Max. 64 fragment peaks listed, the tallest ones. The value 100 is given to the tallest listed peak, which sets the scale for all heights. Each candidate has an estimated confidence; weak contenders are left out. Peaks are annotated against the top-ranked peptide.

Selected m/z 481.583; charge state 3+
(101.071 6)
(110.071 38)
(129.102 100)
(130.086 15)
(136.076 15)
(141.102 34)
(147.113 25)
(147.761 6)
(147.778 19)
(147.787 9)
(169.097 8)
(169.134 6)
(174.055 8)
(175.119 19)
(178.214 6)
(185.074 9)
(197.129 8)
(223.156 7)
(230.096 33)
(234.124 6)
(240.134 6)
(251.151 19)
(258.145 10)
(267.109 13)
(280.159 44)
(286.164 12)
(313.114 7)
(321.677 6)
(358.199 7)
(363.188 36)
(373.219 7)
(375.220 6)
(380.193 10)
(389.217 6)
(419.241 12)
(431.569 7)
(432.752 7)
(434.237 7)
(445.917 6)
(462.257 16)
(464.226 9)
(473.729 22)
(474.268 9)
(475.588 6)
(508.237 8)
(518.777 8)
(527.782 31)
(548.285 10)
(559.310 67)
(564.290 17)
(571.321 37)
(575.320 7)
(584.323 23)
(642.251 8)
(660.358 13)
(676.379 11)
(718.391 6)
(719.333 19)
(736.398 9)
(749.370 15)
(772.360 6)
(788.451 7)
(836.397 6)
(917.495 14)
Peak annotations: nothing assigned
Peptide candidates: unassigned

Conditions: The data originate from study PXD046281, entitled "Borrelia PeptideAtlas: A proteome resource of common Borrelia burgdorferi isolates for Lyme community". The origin of the sample is Borreliella burgdorferi. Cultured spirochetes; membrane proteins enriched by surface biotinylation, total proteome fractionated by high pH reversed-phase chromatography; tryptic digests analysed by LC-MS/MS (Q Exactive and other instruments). The sample: run type: fraction series; strain: B31-5A4; extract: total proteome, high pH reversed-phase fractionation; fraction: fraction 11.